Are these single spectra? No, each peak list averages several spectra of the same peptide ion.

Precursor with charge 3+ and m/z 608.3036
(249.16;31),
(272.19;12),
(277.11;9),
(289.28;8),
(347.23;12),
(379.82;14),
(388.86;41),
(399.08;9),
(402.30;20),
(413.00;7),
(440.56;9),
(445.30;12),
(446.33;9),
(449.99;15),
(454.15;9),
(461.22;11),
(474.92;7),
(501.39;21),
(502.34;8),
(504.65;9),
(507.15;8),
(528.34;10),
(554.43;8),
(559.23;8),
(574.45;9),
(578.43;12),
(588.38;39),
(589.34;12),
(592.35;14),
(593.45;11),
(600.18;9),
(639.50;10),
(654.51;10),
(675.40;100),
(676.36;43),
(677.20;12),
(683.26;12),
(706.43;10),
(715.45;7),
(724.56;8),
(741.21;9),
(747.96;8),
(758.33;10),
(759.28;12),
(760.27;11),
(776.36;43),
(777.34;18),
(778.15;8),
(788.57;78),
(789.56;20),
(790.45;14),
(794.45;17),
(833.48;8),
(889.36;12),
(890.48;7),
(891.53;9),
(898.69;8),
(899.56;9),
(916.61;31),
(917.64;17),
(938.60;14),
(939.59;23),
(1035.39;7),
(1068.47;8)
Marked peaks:
ion	m/z
y6	675.40
y7	788.57
y6 M+1	676.36
b7-H2O	776.36
y5	588.38
y8	916.61
b2	249.16
y4	501.39
y7 M+1	789.56
y3	402.30
b7	794.45
y8 M+1	917.64
b5	592.35
y5 M+1	589.34
b8-H2O^2+	445.30
y2-NH3	272.19
y8-NH3	899.56
y4 M+1	502.34
y2	289.28
b9	1035.39
Hits: {"M[Oxidation]TNNDTTLQLSSVLNR": "very high"}
Share of listed intensity explained: 53%
Bonds covered: 10 of 15
Protein match: Nitrogen regulatory protein (ptsN, P69829)
Position in protein: 1-16
Residues whose order the peaks leave open: M1-T2, N3-D5, N15-R16

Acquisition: The sample analysed here came from Escherichia coli. Precursors were fragmented using HCD. Expect fragment mass errors of up to 0.5 m/z.